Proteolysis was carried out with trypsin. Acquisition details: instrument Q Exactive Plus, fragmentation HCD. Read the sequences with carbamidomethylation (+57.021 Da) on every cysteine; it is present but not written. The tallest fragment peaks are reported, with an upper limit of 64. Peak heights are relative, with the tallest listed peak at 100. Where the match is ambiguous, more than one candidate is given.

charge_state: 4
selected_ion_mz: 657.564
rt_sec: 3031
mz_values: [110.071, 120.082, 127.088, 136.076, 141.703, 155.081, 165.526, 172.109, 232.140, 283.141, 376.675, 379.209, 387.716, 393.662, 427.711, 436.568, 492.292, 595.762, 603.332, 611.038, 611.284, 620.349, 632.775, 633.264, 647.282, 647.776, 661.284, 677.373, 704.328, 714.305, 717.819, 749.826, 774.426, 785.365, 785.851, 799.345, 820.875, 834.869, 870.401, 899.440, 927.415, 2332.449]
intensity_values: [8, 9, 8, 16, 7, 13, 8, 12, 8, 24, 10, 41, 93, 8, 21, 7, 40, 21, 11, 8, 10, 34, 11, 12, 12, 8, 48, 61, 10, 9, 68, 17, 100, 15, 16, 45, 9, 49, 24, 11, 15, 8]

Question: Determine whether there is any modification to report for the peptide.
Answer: The answer is no.

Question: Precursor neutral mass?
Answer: It is 2626.227 Da, since (m/z − 1.00728) × 4 gives that value.

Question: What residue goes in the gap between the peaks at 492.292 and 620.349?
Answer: The separation is 128.057, consistent with glutamine (Q) at residue mass 128.059.

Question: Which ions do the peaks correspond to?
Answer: 110.071 (imm H); 120.082 (imm F); 127.088 (int. GP-CO); 136.076 (imm Y); 155.081 (int. GP); 232.140 (y2); 283.141 (int. ANP); 379.209 (y3); 387.716 (y7++); 492.292 (y4); 595.762 (b11++); 603.332 (y5-NH3); 620.349 (y5); 661.284 (b12++); 677.373 (y6); 717.819 (b13++); 774.426 (y7); 799.345 (b14++); 834.869 (b15++); 870.401 (b16++); 927.415 (b17++)

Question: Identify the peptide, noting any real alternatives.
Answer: LGPGWSHSCHAMLYAANPGQLFGR 99%